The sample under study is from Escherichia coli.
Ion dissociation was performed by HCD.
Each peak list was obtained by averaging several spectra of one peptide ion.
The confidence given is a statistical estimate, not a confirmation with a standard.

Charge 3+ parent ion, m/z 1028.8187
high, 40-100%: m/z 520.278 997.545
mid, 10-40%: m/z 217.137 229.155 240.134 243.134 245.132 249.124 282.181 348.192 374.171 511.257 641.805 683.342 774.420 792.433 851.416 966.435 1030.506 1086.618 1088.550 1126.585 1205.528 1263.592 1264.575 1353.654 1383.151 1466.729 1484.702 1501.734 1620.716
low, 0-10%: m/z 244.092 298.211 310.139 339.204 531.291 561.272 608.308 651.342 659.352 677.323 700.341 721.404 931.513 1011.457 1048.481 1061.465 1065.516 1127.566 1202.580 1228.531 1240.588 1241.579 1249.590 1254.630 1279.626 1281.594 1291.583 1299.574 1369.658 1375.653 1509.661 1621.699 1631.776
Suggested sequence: LLEPQHNVMQMGGDFANNPNAQQFIDR (prob. 0.60); alternatively anything else (prob. 0.40)
Identified fragments:
ion	m/z
b8	931.513
y9	1088.550
y10	1202.580
y11-NH3	1299.574
y12-H2O	1369.658
y14-H2O	1631.776